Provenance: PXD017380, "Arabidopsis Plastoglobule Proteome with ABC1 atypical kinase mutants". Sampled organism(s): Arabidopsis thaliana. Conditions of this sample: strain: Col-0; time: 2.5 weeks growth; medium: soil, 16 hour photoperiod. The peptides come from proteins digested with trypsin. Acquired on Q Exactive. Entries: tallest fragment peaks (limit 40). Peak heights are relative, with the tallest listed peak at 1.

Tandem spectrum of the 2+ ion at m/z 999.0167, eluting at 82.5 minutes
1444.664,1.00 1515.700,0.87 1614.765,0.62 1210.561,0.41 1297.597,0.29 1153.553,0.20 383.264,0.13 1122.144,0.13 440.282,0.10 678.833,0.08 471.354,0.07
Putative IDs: {"IVAVVAFSGYVTDEEIER": "very likely"}
Modifications: none
Chemical formula: C90H141N21O30
Bonds covered: 6 of 17
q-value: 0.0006
Neutral mass: 1996.019 Da
Residues the ladder does not order: I1-V4, Y10-R18
Fragment matches:
1444.664,1.00[y12] 1515.700,0.87[y13] 1614.765,0.62[y14] 1210.561,0.41[y10] 1297.597,0.29[y11] 1153.553,0.20[y9] 383.264,0.13[b4] 1122.144,0.13[?] 440.282,0.10[?] 678.833,0.08[?] 471.354,0.07[?]